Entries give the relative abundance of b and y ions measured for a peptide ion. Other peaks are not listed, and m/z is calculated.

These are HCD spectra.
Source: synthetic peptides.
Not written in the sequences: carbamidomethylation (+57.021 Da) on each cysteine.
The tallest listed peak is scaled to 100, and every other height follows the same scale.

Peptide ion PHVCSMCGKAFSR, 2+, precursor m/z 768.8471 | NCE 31
(175.119 6%) = y1
(235.119 100%) = b2
(262.151 5%) = y2
(334.187 18%) = b3
(409.219 6%) = y3
(480.257 8%) = y4
(494.218 6%) = b4
(581.250 2%) = b5
(602.257 3%) = y10 2+
(608.352 2%) = y5
(651.791 12%) = y11 2+
(665.373 6%) = y6
(712.291 2%) = b6
(720.321 61%) = y12 2+
(825.404 11%) = y7
(872.321 3%) = b7
(956.444 10%) = y8
(1043.476 20%) = y9
(1057.438 3%) = b9
(1203.507 65%) = y10
(1275.543 2%) = b11
(1302.575 64%) = y11
(1439.634 3%) = y12

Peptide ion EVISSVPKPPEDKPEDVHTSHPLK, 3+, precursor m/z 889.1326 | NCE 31
(147.113 8%) = y1
(229.118 53%) = b2
(260.197 6%) = y2
(342.202 12%) = b3
(357.250 39%) = y3
(429.234 3%) = b4
(494.309 4%) = y4
(516.266 3%) = b5
(517.275 2%) = y9 2+
(581.341 5%) = y5
(615.335 2%) = b6
(630.323 16%) = y11 2+
(682.388 8%) = y6
(694.370 8%) = y12 2+
(751.884 3%) = y13 2+
(816.405 3%) = y14 2+
(819.447 10%) = y7
(864.931 5%) = y15 2+
(913.458 100%) = y16 2+
(918.516 12%) = y8
(977.505 2%) = y17 2+
(1026.031 43%) = y18 2+
(1033.542 6%) = y9
(1075.566 7%) = y19 2+
(1119.082 4%) = y20 2+
(1155.074 3%) = b21 2+
(1162.585 19%) = y10
(1219.140 9%) = y22 2+
(1259.638 23%) = y11
(1278.658 3%) = b12
(1387.733 8%) = y12
(1406.753 4%) = b13
(1728.855 4%) = y15
(1825.908 5%) = y16

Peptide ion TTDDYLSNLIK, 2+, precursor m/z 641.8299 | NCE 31
(147.113 23%) = y1
(203.103 50%) = b2
(260.197 19%) = y2
(318.130 6%) = b3
(373.281 11%) = y3
(433.157 14%) = b4
(487.324 14%) = y4
(574.356 56%) = y5
(591.306 5%) = y10 2+
(596.220 5%) = b5
(687.440 50%) = y6
(709.304 2%) = b6
(850.503 35%) = y7
(965.530 36%) = y8
(1023.463 2%) = b9
(1080.557 100%) = y9
(1181.605 11%) = y10

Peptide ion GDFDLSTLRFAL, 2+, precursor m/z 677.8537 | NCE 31
(132.102 11%) = y1
(173.056 7%) = b2
(203.139 9%) = y2
(320.124 9%) = b3
(350.207 2%) = y3
(435.151 27%) = b4
(506.309 19%) = y4
(548.235 12%) = b5
(619.393 16%) = y5
(635.267 1%) = b6
(720.440 34%) = y6
(807.472 100%) = y7
(920.556 32%) = y8
(1005.500 9%) = b9
(1035.583 26%) = y9
(1152.568 5%) = b10
(1182.652 3%) = y10
(1223.605 4%) = b11

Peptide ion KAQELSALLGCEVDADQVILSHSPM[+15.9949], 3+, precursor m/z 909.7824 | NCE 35
(110.071 16%) = imm H
(166.053 32%) = y1
(200.139 6%) = b2
(263.106 100%) = y2
(328.198 7%) = b3
(329.182 2%) = b6 2+
(350.138 36%) = y3
(421.243 7%) = b8 2+
(457.241 9%) = b4
(477.785 9%) = b9 2+
(487.197 23%) = y4
(506.295 6%) = b10 2+
(570.325 22%) = b5
(574.229 34%) = y5
(586.311 2%) = b11 2+
(650.832 5%) = b12 2+
(657.357 12%) = b6
(687.313 29%) = y6
(728.394 29%) = b7
(757.880 3%) = b14 2+
(800.397 32%) = y7
(841.478 63%) = b8
(850.912 3%) = b16 2+
(899.466 12%) = y8
(954.562 36%) = b9
(964.475 3%) = b18 2+
(1011.583 11%) = b10
(1027.524 3%) = y9
(1142.551 5%) = y10
(1171.614 6%) = b11
(1213.588 3%) = y11
(1264.604 2%) = y23 2+
(1300.657 8%) = b12
(1328.615 5%) = y12
(1399.725 3%) = b13

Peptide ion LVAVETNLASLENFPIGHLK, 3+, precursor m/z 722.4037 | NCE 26
(147.113 2%) = y1
(213.160 59%) = b2
(260.197 4%) = y2
(284.197 29%) = b3
(332.711 2%) = y6 2+
(383.265 4%) = b4
(397.256 2%) = y3
(454.277 6%) = y4
(512.308 2%) = b5
(527.788 2%) = y9 2+
(627.846 2%) = y11 2+
(663.364 4%) = y12 2+
(664.414 27%) = y6
(719.906 2%) = y13 2+
(727.398 2%) = b7
(776.928 7%) = y14 2+
(811.482 8%) = y7
(827.452 14%) = y15 2+
(891.973 38%) = y16 2+
(925.525 13%) = y8
(941.507 24%) = y17 2+
(977.026 100%) = y18 2+
(1026.560 7%) = y19 2+
(1054.568 17%) = y9
(1167.652 7%) = y10
(1254.684 20%) = y11
(1325.721 15%) = y12
(1438.805 3%) = y13

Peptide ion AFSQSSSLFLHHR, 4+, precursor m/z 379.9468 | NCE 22
(175.119 12%) = y1
(219.113 33%) = b2
(225.122 10%) = y3 2+
(281.664 8%) = y4 2+
(303.840 2%) = y7 3+
(306.145 3%) = b3
(312.178 20%) = y2
(355.198 56%) = y5 2+
(411.740 41%) = y6 2+
(434.203 4%) = b4
(449.237 29%) = y3
(455.256 100%) = y7 2+
(498.772 54%) = y8 2+
(521.235 4%) = b5
(542.288 30%) = y9 2+
(562.321 20%) = y4
(649.834 3%) = y11 2+
(709.389 20%) = y5
(822.473 2%) = y6

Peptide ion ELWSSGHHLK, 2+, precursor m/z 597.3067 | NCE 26
(147.113 18%) = y1
(243.134 24%) = b2
(260.197 13%) = y2
(383.204 9%) = y7 2+
(397.256 16%) = y3
(429.213 10%) = b3
(476.243 100%) = y8 2+
(516.245 5%) = b4
(524.254 8%) = b9 2+
(532.785 21%) = y9 2+
(534.315 5%) = y4
(591.336 20%) = y5
(678.368 36%) = y6
(765.400 90%) = y7
(797.358 7%) = b7
(934.417 10%) = b8
(951.480 65%) = y8
(1047.501 15%) = b9

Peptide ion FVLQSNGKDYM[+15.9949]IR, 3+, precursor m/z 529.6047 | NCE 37
(175.119 77%) = y1
(247.144 100%) = b2
(288.203 23%) = y2
(421.215 12%) = y6 2+
(435.238 15%) = y3
(449.726 21%) = y7 2+
(506.748 23%) = y8 2+
(550.264 66%) = y9 2+
(598.302 65%) = y4
(614.293 30%) = y10 2+
(670.835 65%) = y11 2+
(713.329 85%) = y5
(720.369 12%) = y12 2+
(841.424 16%) = y6
(898.445 44%) = y7
(1012.488 29%) = y8
(1099.520 72%) = y9